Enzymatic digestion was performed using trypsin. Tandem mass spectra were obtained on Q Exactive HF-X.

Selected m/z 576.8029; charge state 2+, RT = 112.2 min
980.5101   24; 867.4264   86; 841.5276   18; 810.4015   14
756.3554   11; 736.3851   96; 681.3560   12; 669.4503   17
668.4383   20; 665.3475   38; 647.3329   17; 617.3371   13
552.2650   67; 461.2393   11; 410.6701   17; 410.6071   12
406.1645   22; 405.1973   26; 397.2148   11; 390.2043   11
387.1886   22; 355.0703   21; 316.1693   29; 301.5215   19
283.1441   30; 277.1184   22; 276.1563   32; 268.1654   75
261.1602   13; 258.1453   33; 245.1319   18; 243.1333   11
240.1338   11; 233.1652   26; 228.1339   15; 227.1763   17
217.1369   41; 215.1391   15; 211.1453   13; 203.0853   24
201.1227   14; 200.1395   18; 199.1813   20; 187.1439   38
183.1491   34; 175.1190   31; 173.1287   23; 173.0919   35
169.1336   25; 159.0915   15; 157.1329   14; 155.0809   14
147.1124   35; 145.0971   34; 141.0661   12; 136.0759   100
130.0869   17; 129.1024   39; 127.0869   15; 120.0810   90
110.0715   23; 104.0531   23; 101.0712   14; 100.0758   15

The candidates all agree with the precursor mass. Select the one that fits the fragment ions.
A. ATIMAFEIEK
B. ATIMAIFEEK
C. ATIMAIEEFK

B
Ion matches (b and y): 7 for A, 9 for B and 7 for C.

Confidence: secure, 99%
Peak labels:
y(1) 147.1124
y(2) 276.1563
y(3) 405.1973
y(4) 552.2650
y(5) 665.3475
y(6) 736.3851
y(7) 867.4264
y(8) 980.5101
b(2) 173.0919
y(1)-H2O 129.1024
y(1)-NH3 130.0869
y(2)-H2O 258.1453
y(3)-H2O 387.1886
y(5)-H2O 647.3329
b(2)-H2O 155.0809
b(3)-H2O 268.1654
a(2) 145.0971
int TI-CO 187.1439
int MA 203.0853
int TI 215.1391
int IM-CO 217.1369
int IF-CO 233.1652
int IM 245.1319
int IF 261.1602
int FE 277.1184
int IMA 316.1693
int IFE 390.2043
int AIFE 461.2393
immonium M 104.0531
immonium F 120.0810